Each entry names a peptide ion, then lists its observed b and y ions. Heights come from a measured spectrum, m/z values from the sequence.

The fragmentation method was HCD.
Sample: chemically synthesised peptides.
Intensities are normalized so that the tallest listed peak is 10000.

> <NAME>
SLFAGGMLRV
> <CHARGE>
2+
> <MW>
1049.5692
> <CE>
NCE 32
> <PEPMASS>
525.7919
            ProductMz    relative abundance            annotation
              201.123                  3601                  b(2)
              274.187                   300                  y(2)
              348.192                  1700                  b(3)
              387.271                   400                  y(3)
              419.229                   200                  b(4)
              425.734                   400                y(8)^2
              518.312                   400                  y(4)
              575.333                  1500                  y(5)
              632.355                 10000                  y(6)
              703.392                  8599                  y(7)
              850.460                  7402                  y(8)

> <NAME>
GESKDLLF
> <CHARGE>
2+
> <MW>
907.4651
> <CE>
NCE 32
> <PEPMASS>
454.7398
            ProductMz    relative abundance            annotation
              166.086                 10000                  y(1)
              187.071                  1400                  b(2)
              274.103                   300                  b(3)
              279.170                   600                  y(2)
              402.198                   400                  b(4)
              426.229                   400                y(7)^2
              517.225                  2300                  b(5)
              630.309                  5298                  b(6)
              635.376                   200                  y(5)
              722.408                   800                  y(6)
              743.393                  1300                  b(7)

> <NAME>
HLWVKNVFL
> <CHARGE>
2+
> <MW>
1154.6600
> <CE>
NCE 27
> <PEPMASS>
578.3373
            ProductMz    relative abundance            annotation
              132.102                   600                  y(1)
              251.150                 10000                  b(2)
              279.170                  3701                  y(2)
              437.230                  2000                  b(3)
              439.256                  2400                b(7)^2
              512.790                  3101                b(8)^2
              536.298                  2000                  b(4)
              664.393                  1300                  b(5)
              719.445                   900                  y(6)
              778.436                   700                  b(6)
              877.504                  3401                  b(7)
              905.524                  5400                  y(7)
             1018.608                  1300                  y(8)

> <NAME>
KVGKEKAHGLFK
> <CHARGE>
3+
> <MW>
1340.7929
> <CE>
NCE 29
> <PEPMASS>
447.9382
            ProductMz    relative abundance            annotation
              147.113                  1899                  y(1)
              294.181                  1300                  y(2)
              301.176                   500                y(5)^2
              336.695                   700                y(6)^2
              400.742                   400                y(7)^2
              439.764                   600                b(8)^2
              464.287                  1000                  y(4)
              465.264                   600                y(8)^2
              524.817                   900               b(10)^2
              529.311                   600                y(9)^2
              542.330                   500                  b(5)
              557.822                  8799               y(10)^2
              598.351                  3000               b(11)^2
              601.346                  1700                  y(5)
              607.356                 10000               y(11)^2
              672.383                  1500                  y(6)
              800.478                   700                  y(7)
              929.520                  1000                  y(8)

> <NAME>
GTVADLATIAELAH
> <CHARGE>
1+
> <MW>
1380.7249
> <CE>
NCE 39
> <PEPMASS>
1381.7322
            ProductMz    relative abundance            annotation
              156.077                 10000                  y(1)
              159.076                   700                  b(2)
              227.114                  4800                  y(2)
              258.145                  1400                  b(3)
              329.182                  1801                  b(4)
              340.198                  1000                  y(3)
              444.209                  2200                  b(5)
              469.241                   800                  y(4)
              557.293                  2000                  b(6)
              628.330                  1100                  b(7)
              729.378                   700                  b(8)